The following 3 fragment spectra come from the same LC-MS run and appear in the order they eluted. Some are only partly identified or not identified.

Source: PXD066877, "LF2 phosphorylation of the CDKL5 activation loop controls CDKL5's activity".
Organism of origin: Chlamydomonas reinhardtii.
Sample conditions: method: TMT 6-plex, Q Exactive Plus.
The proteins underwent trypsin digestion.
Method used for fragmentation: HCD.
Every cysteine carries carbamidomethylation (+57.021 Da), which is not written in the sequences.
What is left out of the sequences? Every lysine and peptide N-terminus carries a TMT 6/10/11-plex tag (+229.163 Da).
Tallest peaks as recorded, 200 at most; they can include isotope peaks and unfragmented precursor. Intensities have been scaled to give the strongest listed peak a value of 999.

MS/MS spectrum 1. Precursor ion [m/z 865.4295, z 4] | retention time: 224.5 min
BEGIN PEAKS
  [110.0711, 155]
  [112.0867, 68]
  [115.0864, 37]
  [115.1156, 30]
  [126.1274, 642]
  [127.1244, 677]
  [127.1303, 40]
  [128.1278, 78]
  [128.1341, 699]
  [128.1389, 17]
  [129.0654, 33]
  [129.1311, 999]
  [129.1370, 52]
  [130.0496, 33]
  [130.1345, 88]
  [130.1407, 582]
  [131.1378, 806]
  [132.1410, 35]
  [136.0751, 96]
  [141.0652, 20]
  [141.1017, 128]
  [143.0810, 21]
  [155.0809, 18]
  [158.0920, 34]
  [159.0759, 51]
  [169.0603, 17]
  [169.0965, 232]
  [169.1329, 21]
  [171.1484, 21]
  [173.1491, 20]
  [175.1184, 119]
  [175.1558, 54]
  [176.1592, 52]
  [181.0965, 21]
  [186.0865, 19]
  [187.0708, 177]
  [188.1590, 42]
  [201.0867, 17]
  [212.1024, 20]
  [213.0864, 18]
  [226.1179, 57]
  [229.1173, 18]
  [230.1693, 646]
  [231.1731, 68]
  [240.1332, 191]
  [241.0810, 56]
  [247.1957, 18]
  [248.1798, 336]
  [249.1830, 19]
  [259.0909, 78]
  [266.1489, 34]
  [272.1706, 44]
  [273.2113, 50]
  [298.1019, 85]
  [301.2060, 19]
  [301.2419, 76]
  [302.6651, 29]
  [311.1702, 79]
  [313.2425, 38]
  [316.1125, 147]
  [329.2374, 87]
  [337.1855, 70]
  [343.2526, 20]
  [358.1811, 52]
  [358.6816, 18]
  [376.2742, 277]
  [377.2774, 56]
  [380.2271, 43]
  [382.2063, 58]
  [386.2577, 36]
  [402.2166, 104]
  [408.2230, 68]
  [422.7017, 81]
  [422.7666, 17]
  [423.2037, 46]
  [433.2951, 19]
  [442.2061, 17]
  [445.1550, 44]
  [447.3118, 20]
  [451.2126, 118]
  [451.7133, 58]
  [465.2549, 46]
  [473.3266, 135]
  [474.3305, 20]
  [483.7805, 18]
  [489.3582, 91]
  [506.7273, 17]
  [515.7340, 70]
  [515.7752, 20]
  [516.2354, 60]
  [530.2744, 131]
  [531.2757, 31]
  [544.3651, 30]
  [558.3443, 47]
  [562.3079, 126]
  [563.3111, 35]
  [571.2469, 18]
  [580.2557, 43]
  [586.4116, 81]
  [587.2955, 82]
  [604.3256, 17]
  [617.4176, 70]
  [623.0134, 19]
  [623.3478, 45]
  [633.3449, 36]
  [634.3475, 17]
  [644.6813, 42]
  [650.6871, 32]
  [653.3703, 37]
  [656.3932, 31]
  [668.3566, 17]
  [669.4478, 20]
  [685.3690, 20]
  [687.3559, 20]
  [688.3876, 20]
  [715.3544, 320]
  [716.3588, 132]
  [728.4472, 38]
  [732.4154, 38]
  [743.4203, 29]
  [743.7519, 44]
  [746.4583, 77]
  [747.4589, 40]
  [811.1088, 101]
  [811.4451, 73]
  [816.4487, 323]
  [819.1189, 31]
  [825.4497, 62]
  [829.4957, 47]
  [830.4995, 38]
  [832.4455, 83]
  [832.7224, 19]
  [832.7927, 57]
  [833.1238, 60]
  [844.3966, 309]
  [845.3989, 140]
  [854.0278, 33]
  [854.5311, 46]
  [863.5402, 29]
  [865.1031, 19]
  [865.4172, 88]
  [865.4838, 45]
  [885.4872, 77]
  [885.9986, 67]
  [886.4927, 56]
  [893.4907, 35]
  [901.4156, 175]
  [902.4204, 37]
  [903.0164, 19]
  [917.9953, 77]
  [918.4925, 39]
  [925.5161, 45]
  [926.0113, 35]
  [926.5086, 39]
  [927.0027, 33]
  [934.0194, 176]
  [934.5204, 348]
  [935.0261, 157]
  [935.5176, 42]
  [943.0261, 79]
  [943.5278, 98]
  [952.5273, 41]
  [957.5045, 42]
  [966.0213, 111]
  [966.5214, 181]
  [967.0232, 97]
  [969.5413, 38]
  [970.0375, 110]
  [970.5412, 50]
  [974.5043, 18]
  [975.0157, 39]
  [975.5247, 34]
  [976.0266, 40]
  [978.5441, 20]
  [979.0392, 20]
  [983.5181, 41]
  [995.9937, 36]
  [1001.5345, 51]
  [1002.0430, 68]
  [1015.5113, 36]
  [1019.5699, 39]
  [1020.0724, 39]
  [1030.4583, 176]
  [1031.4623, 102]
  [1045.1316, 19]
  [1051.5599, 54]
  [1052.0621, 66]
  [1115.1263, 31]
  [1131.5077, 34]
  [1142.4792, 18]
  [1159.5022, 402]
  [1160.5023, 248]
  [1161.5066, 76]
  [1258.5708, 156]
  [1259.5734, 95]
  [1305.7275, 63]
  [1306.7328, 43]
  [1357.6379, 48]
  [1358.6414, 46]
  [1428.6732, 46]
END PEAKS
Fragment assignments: 110.0711 imm H, 112.0867 imm R-NH3, 126.1274 reporter, 127.1244 reporter, 127.1303 reporter, 128.1278 reporter, 128.1341 reporter, 128.1389 reporter, 129.1311 reporter, 129.1370 reporter, 130.1345 reporter, 130.1407 reporter, 131.1378 reporter, 132.1410 reporter iso1, 226.1179 int PAG, 230.1693 intact tag, 231.1731 intact tag iso1, 266.1489 int APP, 298.1019 int EGE-H2O, 316.1125 int EGE, 337.1855 int APPA, 376.2742 y1, 377.2774 y1 iso1, 402.2166 b2, 445.1550 int EGEE, 483.7805 y6-CH4SO²⁺, 489.3582 y2, 515.7752 y6²⁺, 530.2744 b3, 531.2757 b3 iso1, 587.2955 b4, 617.4176 y3, 653.3703 y9-CH4SO²⁺, 685.3690 y9²⁺, 687.3559 a5, 715.3544 b5, 716.3588 b5 iso1, 728.4472 y4-H2O, 746.4583 y4, 747.4589 y4 iso1, 829.4957 y5-CH4SO, 830.4995 y5-CH4SO iso1, 844.3966 b6, 845.3989 b6 iso1, 893.4907 y5, 901.4156 b7, 902.4204 b7 iso1, 966.0213 y15-H3PO4²⁺, 966.5214 y15-H3PO4²⁺ iso1, 967.0232 y15-H3PO4²⁺ iso2, 1001.5345 y16-H3PO4²⁺, 1002.0430 y16-H3PO4²⁺ iso1, 1030.4583 b8, 1031.4623 b8 iso1, 1131.5077 a9, 1142.4792 b9-NH3, 1159.5022 b9, 1160.5023 b9 iso1, 1161.5066 b9 iso2, 1258.5708 b10, 1259.5734 b10 iso1, 1305.7275 y9-CH4SO, 1306.7328 y9-CH4SO iso1, 1357.6379 b11, 1358.6414 b11 iso1, 1428.6732 b12
What it could be:
1) GDQGQEGEEVVAPPAGRT[Phospho]PLEHM[Oxidation]EQLK as its M+2 isotope | 0.99

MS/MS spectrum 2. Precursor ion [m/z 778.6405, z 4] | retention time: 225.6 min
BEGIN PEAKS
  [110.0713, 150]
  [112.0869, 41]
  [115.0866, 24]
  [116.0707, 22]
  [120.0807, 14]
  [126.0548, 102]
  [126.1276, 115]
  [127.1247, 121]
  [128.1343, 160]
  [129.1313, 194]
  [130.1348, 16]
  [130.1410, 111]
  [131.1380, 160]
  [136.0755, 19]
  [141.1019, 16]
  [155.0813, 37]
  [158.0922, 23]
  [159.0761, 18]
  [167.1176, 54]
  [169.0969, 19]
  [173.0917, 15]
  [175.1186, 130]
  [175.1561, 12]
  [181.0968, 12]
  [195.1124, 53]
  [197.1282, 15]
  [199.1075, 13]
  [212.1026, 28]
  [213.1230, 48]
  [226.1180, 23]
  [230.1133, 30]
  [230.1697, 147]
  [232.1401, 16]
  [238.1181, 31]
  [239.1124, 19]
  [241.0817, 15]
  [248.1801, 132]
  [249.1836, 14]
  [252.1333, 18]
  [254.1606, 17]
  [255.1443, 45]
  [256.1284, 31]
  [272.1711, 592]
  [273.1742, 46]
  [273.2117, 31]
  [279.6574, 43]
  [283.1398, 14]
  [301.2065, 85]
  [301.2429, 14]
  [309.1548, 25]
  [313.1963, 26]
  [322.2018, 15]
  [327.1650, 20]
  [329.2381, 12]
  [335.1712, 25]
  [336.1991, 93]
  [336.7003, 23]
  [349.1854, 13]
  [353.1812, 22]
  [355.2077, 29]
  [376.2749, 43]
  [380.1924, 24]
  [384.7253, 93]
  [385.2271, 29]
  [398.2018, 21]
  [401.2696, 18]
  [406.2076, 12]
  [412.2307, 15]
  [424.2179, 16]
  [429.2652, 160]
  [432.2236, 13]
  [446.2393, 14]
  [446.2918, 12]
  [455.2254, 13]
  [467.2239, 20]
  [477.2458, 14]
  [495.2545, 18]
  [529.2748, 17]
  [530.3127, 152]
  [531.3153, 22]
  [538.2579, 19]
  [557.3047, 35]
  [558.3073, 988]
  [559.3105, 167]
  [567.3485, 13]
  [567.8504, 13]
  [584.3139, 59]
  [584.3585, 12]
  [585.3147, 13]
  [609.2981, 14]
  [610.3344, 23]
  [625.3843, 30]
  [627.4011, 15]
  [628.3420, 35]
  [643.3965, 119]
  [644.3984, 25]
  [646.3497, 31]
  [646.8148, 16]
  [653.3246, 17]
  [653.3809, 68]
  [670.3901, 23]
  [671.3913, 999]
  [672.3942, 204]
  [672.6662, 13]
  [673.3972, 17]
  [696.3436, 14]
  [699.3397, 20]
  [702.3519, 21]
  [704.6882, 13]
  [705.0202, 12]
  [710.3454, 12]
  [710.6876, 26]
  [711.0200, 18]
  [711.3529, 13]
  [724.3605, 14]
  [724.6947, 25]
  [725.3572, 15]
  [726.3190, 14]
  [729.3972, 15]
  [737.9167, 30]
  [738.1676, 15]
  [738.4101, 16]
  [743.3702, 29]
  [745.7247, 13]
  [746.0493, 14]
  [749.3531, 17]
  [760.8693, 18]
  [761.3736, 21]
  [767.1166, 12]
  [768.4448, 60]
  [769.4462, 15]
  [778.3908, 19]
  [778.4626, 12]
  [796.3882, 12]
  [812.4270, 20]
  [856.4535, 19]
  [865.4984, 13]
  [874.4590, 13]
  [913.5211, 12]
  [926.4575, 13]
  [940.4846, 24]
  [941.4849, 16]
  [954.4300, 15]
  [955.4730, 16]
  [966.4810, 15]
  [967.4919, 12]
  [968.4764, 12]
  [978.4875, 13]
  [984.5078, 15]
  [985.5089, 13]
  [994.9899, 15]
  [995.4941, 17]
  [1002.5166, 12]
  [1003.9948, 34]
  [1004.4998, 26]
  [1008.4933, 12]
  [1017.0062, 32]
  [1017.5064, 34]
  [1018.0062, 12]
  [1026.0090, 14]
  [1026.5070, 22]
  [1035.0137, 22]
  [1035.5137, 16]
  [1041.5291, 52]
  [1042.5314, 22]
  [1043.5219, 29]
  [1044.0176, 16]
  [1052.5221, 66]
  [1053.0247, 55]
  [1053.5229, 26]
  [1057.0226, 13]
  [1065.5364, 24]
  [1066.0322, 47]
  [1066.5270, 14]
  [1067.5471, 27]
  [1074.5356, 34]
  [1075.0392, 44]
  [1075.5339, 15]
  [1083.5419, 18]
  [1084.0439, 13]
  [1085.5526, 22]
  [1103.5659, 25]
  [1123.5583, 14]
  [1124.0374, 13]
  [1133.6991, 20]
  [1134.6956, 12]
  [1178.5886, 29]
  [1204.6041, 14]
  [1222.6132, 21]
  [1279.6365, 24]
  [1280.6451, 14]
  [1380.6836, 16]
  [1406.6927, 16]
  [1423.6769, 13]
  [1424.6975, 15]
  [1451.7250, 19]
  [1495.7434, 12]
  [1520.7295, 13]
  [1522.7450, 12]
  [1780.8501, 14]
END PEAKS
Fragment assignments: 110.0713 imm H, 112.0869 imm R-NH3, 126.1276 reporter, 127.1247 reporter, 128.1343 reporter, 129.1313 reporter, 130.1348 reporter, 130.1410 reporter, 131.1380 reporter, 155.0813 int PG, 158.0922 y1-NH3, 159.0761 int GT, 167.1176 int PP-CO, 173.0917 int TA, 175.1186 y1, 195.1124 int PP, 212.1026 int TQ-H2O, 230.1133 int TQ, 230.1697 intact tag, 238.1181 int PGT-H2O, 239.1124 int TH, 252.1333 int PPG, 254.1606 y2-H2O, 255.1443 y2-NH3, 256.1284 int PGT, 272.1711 y2, 273.1742 y2 iso1, 273.2117 a1, 301.2065 b1, 327.1650 int PGTA, 349.1854 int PPPG, 353.1812 int PPGT, 355.2077 y3-H3PO4, 398.2018 int PGTAA, 401.2696 a2, 424.2179 int PPGTA, 429.2652 b2, 446.2393 int PPPPG, 495.2545 int PPGTAA, 530.3127 a3, 531.3153 a3 iso1, 557.3047 y5-H3PO4, 558.3073 b3, 559.3105 b3 iso1, 628.3420 y6-H3PO4, 643.3965 a4, 644.3984 a4 iso1, 653.3809 b4-H2O, 671.3913 b4, 672.3942 b4 iso1, 673.3972 b4 iso2, 726.3190 y6, 743.3702 y7-H3PO4, 749.3531 y22³⁺, 768.4448 b5, 769.4462 b5 iso1, 778.3908 precursor⁴⁺, 856.4535 y8-H3PO4, 865.4984 b6, 954.4300 y8, 984.5078 y9-H3PO4, 985.5089 y9-H3PO4 iso1, 1026.0090 y21-H3PO4²⁺, 1026.5070 y21-H3PO4²⁺ iso1, 1074.5356 y22-H3PO4²⁺, 1075.0392 y22-H3PO4²⁺ iso1, 1075.5339 y22-H3PO4²⁺ iso2, 1085.5526 y10-H3PO4, 1222.6132 y11-H3PO4, 1424.6975 y13-H3PO4, 1495.7434 y14-H3PO4
What it could be:
1) AQELPPPPGTAASAATTHTQLDATTT[Phospho]PR as its M+1 isotope | 0.65
2) AQELPPPPGTAAS[Phospho]AATTHTQLDATTTPR as its M+1 isotope | 0.10
3) AQELPPPPGTAASAAT[Phospho]THTQLDATTTPR as its M+1 isotope | 0.05
4) AQELPPPPGT[Phospho]AASAATTHTQLDATTTPR as its M+1 isotope | 0.05
5) anything else | 0.15
The site of the modification is ambiguous.

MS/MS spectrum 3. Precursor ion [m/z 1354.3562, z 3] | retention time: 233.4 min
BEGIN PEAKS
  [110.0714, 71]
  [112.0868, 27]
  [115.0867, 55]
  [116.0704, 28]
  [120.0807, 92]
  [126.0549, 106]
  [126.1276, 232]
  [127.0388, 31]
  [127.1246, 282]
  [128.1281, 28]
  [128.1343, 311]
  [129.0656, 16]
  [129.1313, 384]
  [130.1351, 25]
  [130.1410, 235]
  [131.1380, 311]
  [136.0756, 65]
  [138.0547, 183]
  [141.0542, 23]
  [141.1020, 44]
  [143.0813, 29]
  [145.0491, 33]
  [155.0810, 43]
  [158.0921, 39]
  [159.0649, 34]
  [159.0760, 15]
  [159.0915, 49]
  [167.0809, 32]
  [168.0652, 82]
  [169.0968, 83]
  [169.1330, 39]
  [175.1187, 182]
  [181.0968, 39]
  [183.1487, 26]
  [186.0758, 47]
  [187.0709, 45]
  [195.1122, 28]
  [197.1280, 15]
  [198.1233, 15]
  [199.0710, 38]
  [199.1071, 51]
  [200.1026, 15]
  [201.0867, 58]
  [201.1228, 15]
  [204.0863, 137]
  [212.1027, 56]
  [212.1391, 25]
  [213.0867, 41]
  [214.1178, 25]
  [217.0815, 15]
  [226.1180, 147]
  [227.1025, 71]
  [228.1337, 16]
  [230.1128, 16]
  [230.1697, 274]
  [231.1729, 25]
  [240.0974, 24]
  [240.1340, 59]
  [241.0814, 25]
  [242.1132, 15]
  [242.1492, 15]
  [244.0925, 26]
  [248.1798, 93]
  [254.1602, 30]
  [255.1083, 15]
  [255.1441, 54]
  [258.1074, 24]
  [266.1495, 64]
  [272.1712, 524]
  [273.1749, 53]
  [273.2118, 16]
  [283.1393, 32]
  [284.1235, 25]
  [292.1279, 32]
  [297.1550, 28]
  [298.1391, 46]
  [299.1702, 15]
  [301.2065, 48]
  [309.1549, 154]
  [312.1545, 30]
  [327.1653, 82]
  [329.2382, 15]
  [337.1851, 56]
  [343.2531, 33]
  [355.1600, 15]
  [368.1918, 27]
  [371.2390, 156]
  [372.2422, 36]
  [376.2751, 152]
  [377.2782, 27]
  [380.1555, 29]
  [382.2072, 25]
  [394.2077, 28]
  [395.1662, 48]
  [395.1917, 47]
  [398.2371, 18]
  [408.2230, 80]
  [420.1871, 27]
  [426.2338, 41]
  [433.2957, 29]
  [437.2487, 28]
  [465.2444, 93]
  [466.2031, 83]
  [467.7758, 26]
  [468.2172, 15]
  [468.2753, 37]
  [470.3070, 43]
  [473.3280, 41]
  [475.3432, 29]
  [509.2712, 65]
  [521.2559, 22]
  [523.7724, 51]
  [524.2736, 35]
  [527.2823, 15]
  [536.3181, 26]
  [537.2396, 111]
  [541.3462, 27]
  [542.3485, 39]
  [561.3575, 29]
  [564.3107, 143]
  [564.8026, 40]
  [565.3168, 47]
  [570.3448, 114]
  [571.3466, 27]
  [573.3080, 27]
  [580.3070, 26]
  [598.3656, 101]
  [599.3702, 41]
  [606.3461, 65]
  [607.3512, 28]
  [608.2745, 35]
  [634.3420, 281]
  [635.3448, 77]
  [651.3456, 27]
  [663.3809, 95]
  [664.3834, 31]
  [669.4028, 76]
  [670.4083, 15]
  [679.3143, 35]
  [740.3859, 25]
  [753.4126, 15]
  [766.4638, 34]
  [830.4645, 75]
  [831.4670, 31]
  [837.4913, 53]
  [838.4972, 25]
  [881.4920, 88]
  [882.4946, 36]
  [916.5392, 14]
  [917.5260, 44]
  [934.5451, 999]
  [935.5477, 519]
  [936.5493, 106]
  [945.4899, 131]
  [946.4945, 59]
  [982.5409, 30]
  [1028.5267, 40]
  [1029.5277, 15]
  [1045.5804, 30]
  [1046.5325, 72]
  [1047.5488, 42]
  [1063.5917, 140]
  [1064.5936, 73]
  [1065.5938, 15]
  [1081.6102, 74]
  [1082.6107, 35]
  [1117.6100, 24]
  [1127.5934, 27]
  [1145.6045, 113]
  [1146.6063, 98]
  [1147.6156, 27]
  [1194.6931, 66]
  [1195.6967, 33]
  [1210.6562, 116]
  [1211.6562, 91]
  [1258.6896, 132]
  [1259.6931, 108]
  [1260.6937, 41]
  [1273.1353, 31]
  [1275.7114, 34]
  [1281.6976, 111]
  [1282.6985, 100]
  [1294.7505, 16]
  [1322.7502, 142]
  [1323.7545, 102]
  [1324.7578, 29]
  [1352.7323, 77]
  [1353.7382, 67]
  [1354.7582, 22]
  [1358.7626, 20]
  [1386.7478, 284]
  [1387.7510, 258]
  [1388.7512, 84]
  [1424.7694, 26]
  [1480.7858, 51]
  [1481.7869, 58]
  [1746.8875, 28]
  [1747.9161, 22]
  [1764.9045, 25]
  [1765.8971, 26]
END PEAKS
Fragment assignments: 112.0868 imm R-NH3, 115.0867 int AA-CO, 120.0807 imm F, 126.1276 reporter, 127.1246 reporter, 128.1281 reporter, 128.1343 reporter, 129.0656 int GA, 129.1313 reporter, 130.1351 reporter, 130.1410 reporter, 131.1380 reporter, 141.1020 int PA-CO, 143.0813 int AA, 158.0921 y1-NH3, 169.0968 int PA, 169.1330 int PV-CO, 175.1187 y1, 195.1122 int PP, 197.1280 int PV, 198.1233 int QP-CO, 199.0710 int DT-H2O, 199.1071 int EP-CO, 200.1026 int GAA, 201.1228 int TV, 212.1027 int QT-H2O, 214.1178 int AAA, 217.0815 int DT, 226.1180 int QP, 227.1025 int EP, 228.1337 int GAV, 230.1128 int QT, 230.1697 intact tag, 231.1729 intact tag iso1, 240.1340 int PAA, 242.1492 int LQ, 254.1602 y2-H2O, 255.1441 y2-NH3, 266.1495 int PPA, 272.1712 y2, 273.1749 y2 iso1, 297.1550 int PAAG, 299.1702 int AGAV, 309.1549 int PQT-H2O, 312.1545 int PVD, 327.1653 int PQT, 337.1851 int PPAA, 368.1918 int PAAGA, 371.2390 y3, 372.2422 y3 iso1, 394.2077 int PPAAG, 395.1917 int EPPA, 426.2338 int PQTV, 465.2444 int PPAAGA, 467.7758 y10²⁺, 468.2753 y10²⁺ iso1, 470.3070 y4, 521.2559 b3, 527.2823 int PQTVT, 541.3462 y5, 542.3485 y5 iso1, 570.3448 b4-CH4SO, 571.3466 b4-CH4SO iso1, 598.3656 y6, 599.3702 y6 iso1, 606.3461 a4, 607.3512 a4 iso1, 634.3420 b4, 635.3448 b4 iso1, 669.4028 y7, 670.4083 y7 iso1, 766.4638 b6-CH4SO, 830.4645 b6, 831.4670 b6 iso1, 837.4913 y9, 838.4972 y9 iso1, 881.4920 b7-CH4SO, 882.4946 b7-CH4SO iso1, 917.5260 y10-NH3, 934.5451 y10, 935.5477 y10 iso1, 936.5493 y10 iso2, 945.4899 b7, 946.4945 b7 iso1, 982.5409 b8-CH4SO, 1028.5267 b8-H2O, 1029.5277 b8-H2O iso1, 1045.5804 y11-H2O, 1046.5325 b8, 1063.5917 y11, 1064.5936 y11 iso1, 1065.5938 y11 iso2, 1081.6102 b9-CH4SO, 1082.6107 b9-CH4SO iso1, 1117.6100 a9, 1127.5934 b9-H2O, 1145.6045 b9, 1146.6063 b9 iso1, 1147.6156 b9 iso2, 1194.6931 b10-CH4SO, 1195.6967 b10-CH4SO iso1, 1210.6562 y12, 1211.6562 y12 iso1, 1258.6896 b10, 1259.6931 b10 iso1, 1260.6937 b10 iso2, 1281.6976 y13, 1282.6985 y13 iso1, 1322.7502 b11-CH4SO, 1323.7545 b11-CH4SO iso1, 1324.7578 b11-CH4SO iso2, 1352.7323 y14, 1353.7382 y14 iso1, 1386.7478 b11, 1387.7510 b11 iso1, 1388.7512 b11 iso2, 1480.7858 y16, 1481.7869 y16 iso1, 1764.9045 y19-H3PO4, 1765.8971 y19-H3PO4 iso1
What it could be:
1) SM[Oxidation]GLPVDTVLQPQTVTAAAAS[Phospho]SQGAAAFEPPAAGAVVPR as its M+2 isotope | 0.35
2) SM[Oxidation]GLPVDTVLQPQTVTAAAASS[Phospho]QGAAAFEPPAAGAVVPR as its M+2 isotope | 0.30
3) SM[Oxidation]GLPVDTVLQPQTVT[Phospho]AAAASSQGAAAFEPPAAGAVVPR as its M+2 isotope | 0.15
4) SM[Oxidation]GLPVDTVLQPQT[Phospho]VTAAAASSQGAAAFEPPAAGAVVPR as its M+2 isotope | 0.15
The site of the modification is ambiguous.